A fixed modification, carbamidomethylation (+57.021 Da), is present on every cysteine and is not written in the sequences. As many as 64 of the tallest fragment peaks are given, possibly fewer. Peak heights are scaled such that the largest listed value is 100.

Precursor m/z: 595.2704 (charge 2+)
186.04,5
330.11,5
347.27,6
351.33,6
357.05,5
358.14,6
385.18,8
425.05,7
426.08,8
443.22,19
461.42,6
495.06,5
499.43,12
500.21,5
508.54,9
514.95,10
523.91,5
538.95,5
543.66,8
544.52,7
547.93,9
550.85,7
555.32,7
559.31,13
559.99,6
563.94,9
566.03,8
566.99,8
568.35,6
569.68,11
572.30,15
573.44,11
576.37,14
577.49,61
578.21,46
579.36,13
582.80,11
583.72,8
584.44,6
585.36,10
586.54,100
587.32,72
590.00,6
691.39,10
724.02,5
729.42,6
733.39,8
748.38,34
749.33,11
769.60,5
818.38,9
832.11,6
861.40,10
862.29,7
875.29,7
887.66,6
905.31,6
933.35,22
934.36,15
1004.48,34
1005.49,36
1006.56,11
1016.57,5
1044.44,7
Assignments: 347.27 -> y3, 461.42 -> y4, 818.38 -> y7, 933.35 -> y8, 1004.48 -> y9, 186.04 -> b2, 729.42 -> b7, 330.11 -> y3-NH3, 443.22 -> y4-H2O, 572.30 -> y5-H2O or a6, 586.54 -> prec-H2O++, 934.36 -> y8 13C
Assignment: GQADDIENEAK
Match probability: 0.99
Elemental formula: C47H76N14O22
Explained intensity: 28%
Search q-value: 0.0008
Protein: ATP-dependent Clp protease proteolytic subunit (KP509_22G057400, A0A8T2S5I8)
Residues: 204-214
Taxon: Ceratopteris richardii
Neutral mass: 1188.526 Da

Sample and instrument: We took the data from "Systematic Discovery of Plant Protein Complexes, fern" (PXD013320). Source species: Ceratopteris richardii. Frozen fronds powdered, extracted in Tris/NaCl/NP40 buffer, fractionated by SEC (BioSep SEC-s4000), SP3 bead digestion with trypsin, C18 desalting, Orbitrap Fusion data-dependent CID, 75 min gradient. Conditions of this sample: run type: fraction series; material: frond extract; extract: native extract, size exclusion chromatography. Enzyme used for proteolysis: trypsin. Instrument | Orbitrap Fusion. MS2 resolution: low (0.5 m/z tolerance).